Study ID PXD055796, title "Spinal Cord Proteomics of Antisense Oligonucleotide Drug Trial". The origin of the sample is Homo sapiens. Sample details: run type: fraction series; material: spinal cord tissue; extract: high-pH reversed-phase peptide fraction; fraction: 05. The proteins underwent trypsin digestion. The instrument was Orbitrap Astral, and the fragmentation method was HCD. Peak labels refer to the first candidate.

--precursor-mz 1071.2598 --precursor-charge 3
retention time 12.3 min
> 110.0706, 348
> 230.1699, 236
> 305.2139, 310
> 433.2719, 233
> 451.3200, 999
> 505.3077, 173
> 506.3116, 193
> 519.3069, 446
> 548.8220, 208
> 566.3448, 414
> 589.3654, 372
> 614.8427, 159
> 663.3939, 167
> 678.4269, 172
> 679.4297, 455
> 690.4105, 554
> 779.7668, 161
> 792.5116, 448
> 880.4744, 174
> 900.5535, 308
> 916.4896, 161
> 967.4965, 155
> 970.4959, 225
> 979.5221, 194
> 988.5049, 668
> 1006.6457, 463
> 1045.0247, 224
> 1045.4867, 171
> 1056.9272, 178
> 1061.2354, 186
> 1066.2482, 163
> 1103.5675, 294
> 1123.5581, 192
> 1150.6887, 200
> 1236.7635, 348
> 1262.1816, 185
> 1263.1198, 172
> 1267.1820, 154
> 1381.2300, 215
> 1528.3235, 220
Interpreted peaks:
- y1, 451.32
- y2, 566.34
- y3, 679.43
- y4, 792.51
- y6, 1006.65
- y8, 1236.76
- b1, 433.27
- b3, 589.37
- b4, 690.41
- b6, 900.55
- b7++, 519.31
- b8, 1150.69
- b14++, 880.47
- b16++, 988.50
- b18++, 1103.57
- b21++, 1267.18
- b23++, 1381.23
- b17-H2O++, 1045.02
- Imm-H, 110.07
- intact tag, 305.21
Suggested sequence: (+304.21)-QGVTPLHLASQEGHTDMVTLLLDK(+304.21) (confidence 0.99)
Mods: a TMTpro tag on the N-terminus and a TMTpro tag on K24
Elemental formula: C129[13C]14H237N33[15N]4O43S
Intensity explained: 68%
Bonds covered: 13 of 23
From protein: Ankyrin-2 (ANK2, Q01484)
Precursor neutral mass: 3210.758 Da
Residues the ladder does not order: G2-V3, P5-L6, A9-H14, T15-D16, M17-V18, T19-L20